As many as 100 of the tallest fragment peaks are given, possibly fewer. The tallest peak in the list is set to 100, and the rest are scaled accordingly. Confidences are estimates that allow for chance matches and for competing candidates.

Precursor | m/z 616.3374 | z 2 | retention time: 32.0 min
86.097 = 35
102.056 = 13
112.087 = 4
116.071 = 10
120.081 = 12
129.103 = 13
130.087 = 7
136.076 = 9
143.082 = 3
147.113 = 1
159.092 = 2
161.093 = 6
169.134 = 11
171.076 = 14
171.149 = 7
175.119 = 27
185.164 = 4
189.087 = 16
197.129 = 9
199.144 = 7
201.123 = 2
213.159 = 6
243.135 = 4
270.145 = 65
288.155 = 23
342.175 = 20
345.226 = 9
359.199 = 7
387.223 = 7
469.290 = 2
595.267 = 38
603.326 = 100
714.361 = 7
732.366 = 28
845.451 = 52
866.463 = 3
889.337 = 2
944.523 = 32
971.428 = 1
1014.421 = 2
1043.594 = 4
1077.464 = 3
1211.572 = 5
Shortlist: {"STVVLEPFPSR": 0.99}
Modified residues: none | Elemental formula: C56H90N14O17 | Bonds covered: 7 of 10 | Protein match: Vesicle-fusing ATPase (LMXM_20_0810, E9AUL9) | Position in protein: 83-93 | Precursor neutral mass: 1230.660 Da | Residues whose order the peaks leave open: S1-T2, P7-F8, P9-S10
Assignments: y5 = 603.326, b3-H2O = 270.145, y7 = 845.451, immonium L/I = 86.097, y8 = 944.523, y6 = 732.366, y1 = 175.119, b3 = 288.155, y3-NH3 = 342.175, b2 = 189.087, b2-H2O = 171.076, immonium E = 102.056, immonium F = 120.081, int. VV = 199.144, y3 = 359.199, b4 = 387.223, y6-H2O = 714.361, int. VV-CO = 171.149, a2 = 161.093, int. VL = 213.159, immonium R-NH3 = 112.087, int. LE = 243.135, y9 = 1043.594, int. VL-CO = 185.164, int. TV = 201.123

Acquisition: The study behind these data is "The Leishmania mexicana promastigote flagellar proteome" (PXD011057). Sample organism: Leishmania mexicana MHOM/GT/2001/U1103. Calcium shock and shearing, sucrose gradient centrifugation, 1% octylglucoside soluble/insoluble split; SDS-PAGE lanes cut into eight gel slices, TCEP/iodoacetamide, PNGase F deglycosylation, trypsin digestion, C18 desalting; Ultimate 3000 RSLCnano coupled to Q Exactive Orbitrap. Sample details: run type: fraction series; time: promastigote stage; material: deflagellated cell bodies; extract: detergent-soluble (1% octylglucoside supernatant); fraction: gel slice 3. The proteins underwent trypsin digestion. The measurements were made on Q Exactive.